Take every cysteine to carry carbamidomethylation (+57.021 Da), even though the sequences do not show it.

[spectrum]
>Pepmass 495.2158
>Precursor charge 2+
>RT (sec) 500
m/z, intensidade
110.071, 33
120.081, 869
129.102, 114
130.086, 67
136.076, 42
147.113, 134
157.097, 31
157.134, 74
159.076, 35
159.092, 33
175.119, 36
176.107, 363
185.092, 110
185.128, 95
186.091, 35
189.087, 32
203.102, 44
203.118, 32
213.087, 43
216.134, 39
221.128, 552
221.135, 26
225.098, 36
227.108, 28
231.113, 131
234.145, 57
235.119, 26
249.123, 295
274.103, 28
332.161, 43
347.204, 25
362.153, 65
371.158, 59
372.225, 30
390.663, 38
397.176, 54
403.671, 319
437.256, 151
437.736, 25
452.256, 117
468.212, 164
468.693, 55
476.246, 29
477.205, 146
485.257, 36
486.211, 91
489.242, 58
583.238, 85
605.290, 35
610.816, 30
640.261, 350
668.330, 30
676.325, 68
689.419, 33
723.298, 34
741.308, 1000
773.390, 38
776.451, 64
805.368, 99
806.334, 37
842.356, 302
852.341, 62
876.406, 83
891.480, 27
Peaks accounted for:
| m/z | ion |
|---|---|
| 147.113 | y(1) |
| 234.145 | y(2) |
| 397.176 | y(3) |
| 468.212 | y(4) |
| 583.238 | y(5) |
| 640.261 | y(6) |
| 741.308 | y(7) |
| 371.158 | y(7)(2+) |
| 842.356 | y(8) |
| 249.123 | b(2) |
| 129.102 | y(1)-H2O |
| 130.086 | y(1)-NH3 |
| 216.134 | y(2)-H2O |
| 723.298 | y(7)-H2O |
| 362.153 | y(7)-H2O(2+) |
| 231.113 | b(2)-H2O |
| 332.161 | b(3)-H2O |
| 221.128 | a(2) |
| 486.211 | prec-H2O(2+) |
| 159.076 | int(TG) |
| 185.092 | int(TT-H2O) |
| 203.102 | int(TT) |
| 274.103 | int(TGD) |
| 120.081 | imm F |
Leading candidate: FTTGDAM(+31.99)SK
Reliability: probable
Mods: dioxidation on M7
Elemental formula: C40H64N10O17S
Precursor error: -0.1 ppm
Intensity explained: 65%
Order taken from the database: none

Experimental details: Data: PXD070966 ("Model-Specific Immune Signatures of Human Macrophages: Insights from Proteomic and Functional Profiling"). Sample organism: Homo sapiens. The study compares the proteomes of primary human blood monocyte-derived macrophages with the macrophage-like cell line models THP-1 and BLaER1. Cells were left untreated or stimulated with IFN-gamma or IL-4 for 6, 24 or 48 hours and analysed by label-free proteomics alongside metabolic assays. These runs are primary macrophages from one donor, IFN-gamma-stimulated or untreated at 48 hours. Sample conditions: material: PBMC-derived macrophages; treatment: IFN-gamma; dose: 10 ng/mL; time: 48 h; medium: RPMI-1640 with 5% human serum and M-CSF. The proteins were cleaved with trypsin. Instrument: Orbitrap Exploris 480; fragmentation: HCD.